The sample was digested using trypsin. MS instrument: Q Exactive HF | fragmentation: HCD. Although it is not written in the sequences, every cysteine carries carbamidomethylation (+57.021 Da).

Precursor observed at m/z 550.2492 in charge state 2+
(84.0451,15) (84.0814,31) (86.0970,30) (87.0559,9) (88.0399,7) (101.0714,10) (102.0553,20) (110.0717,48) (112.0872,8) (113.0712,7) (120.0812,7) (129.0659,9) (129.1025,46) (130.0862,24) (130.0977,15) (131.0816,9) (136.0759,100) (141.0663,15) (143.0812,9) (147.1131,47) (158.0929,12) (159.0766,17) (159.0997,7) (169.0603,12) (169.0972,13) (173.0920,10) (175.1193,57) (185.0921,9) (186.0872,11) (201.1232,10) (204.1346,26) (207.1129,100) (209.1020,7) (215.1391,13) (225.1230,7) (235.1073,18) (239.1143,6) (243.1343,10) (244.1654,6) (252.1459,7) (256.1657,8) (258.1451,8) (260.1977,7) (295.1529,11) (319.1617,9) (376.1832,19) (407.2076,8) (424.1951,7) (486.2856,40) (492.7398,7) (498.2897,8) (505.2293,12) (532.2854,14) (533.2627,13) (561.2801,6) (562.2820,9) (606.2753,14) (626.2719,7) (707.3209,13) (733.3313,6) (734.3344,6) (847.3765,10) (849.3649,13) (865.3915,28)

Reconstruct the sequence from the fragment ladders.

Precursor at m/z 550.2492 and 2+, hence neutral mass 1098.484 Da.

From the C-terminus, the y series, with water plus one proton (19.018) as its origin:
y1 147.1131: +128.0953 = K
y2 204.1346: +57.0215 = G
y3 319.1617: +115.0271 = D
y4 376.1832: +57.0215 = G
y5 505.2293: +129.0461 = E
y6 606.2753: +101.0460 = T
y7 707.3209: +101.0456 = T
y9 865.3915: +158.0706 = a gap that fits A + S, or G + T (order open)
Taking the last y ion from MH+ leaves 234.10 = a gap that fits A + Y, or F + S, or H + P (order open)

Sequence with mass gaps: [gap 234.10][gap 158.0706]TTEGDGK.

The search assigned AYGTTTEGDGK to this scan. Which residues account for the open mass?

234.10: AY, 234.100 by calculation
158.0706: GT, 158.069 by calculation
The whole peptide comes to 1098.483 Da, against 1098.484 measured.

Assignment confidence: very high, 99%
Assignments: 84.0451 is imm E-H2O; 84.0814 is imm K-NH3; 88.0399 is imm D; 102.0553 is imm E; 129.1025 is y1-H2O; 130.0862 is y1-NH3; 136.0759 is imm Y; 147.1131 is y1; 204.1346 is y2; 207.1129 is a2; 235.1073 is b2; 319.1617 is y3; 376.1832 is y4; 424.1951 is y9-H2O 2+; 505.2293 is y5; 606.2753 is y6; 707.3209 is y7; 847.3765 is y9-H2O; 865.3915 is y9